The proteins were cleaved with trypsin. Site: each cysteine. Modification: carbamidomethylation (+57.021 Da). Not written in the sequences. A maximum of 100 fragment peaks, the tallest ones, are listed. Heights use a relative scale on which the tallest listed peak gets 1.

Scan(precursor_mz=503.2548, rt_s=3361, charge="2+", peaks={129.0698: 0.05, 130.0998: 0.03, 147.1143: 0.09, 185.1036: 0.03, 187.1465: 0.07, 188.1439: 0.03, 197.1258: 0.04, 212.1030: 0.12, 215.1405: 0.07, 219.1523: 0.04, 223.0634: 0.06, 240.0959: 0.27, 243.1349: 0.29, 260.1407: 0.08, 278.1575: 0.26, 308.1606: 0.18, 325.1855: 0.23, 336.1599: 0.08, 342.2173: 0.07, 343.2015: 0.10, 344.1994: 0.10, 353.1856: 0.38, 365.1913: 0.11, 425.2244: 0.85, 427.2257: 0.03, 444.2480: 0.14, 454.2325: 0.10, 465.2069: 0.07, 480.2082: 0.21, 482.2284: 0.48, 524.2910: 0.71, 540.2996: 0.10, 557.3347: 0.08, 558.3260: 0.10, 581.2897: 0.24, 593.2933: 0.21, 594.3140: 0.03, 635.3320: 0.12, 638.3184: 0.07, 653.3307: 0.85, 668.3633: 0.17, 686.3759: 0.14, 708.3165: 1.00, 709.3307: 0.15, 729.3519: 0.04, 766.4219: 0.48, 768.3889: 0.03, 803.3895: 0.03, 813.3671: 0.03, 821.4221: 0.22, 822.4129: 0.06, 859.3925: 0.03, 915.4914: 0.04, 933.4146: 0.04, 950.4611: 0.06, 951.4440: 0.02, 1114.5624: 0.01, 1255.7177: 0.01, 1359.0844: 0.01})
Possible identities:
* [Gln->pyro-Glu]-QQLEVFMK: 99%
Modifications: cyclisation to pyroglutamate on the N-terminus | Monoisotopic mass: 1004.5001 Da | Error: -5.0 ppm | Backbone bonds with an ion: 6 of 7 | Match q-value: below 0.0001 | Neutral mass: 1004.495 Da | Order not fixed by the main ion series: Q1-Q2
Assignments:
147.1143 → y(1)
212.1030 → a(2)
240.0959 → b(2)
243.1349 → internal LE
260.1407 → y(2)-H2O
278.1575 → y(2)
325.1855 → a(3)
336.1599 → b(3)-NH3
353.1856 → b(3)
425.2244 → y(3)
454.2325 → a(4)
465.2069 → b(4)-NH3
482.2284 → b(4)
524.2910 → y(4)
581.2897 → b(5)
635.3320 → y(5)-H2O
653.3307 → y(5)
766.4219 → y(6)
859.3925 → b(7)
Apparently also in the isolation window: TLQTLEIDLDSMK [z=3] - b(2) 215.1405, b(3) 343.2015, y(3) 365.1913, b(4) 444.2480, y(4) 480.2082, b(5) 557.3347, y(5) 593.2933, b(6) 686.3759, y(7) 821.4221, y(8) 950.4611